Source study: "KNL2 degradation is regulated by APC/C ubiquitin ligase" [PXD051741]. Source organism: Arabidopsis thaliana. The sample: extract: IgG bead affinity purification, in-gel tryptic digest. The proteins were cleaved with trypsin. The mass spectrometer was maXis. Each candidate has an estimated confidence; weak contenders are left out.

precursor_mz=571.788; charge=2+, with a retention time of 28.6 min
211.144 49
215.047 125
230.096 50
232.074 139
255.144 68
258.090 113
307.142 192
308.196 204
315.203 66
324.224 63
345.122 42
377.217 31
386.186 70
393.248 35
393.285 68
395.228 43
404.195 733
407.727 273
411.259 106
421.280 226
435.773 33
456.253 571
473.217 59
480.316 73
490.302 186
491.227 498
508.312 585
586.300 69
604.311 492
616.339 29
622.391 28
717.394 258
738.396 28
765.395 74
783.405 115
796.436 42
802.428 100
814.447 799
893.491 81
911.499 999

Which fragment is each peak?
307.142 y2 +C[+57.0215]K, 404.195 y3 +P, 491.227 y4 +S, 604.311 y5 +L, 717.394 y6 +I, 814.447 y7 +P, 407.727 y7^2, 911.499 y8 +P, 456.253 y8^2, 232.074 b2 +AC[+57.0215], 386.186 y3-H2O, 473.217 y4-H2O, 586.300 y5-H2O, 796.436 y7-H2O, 893.491 y8-H2O, 211.144 internal PI, 230.096 internal C[+57.0215]P-CO, 258.090 internal C[+57.0215]P, 308.196 internal PPI, 324.224 internal PIL, 345.122 internal SPC[+57.0215], 411.259 internal PILS, 421.280 internal PPIL, 508.312 internal PPILS

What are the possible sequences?
AC[+57.0215]PPILSPC[+57.0215]K (99%)

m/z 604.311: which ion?
Ion y5 is the peak at m/z 604.311: the last 5 residues (LSPCK), charge 1+.

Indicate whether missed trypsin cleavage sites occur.
Count: 0.

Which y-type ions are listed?
y2, y3, y4, y5, y6, y7 and y8.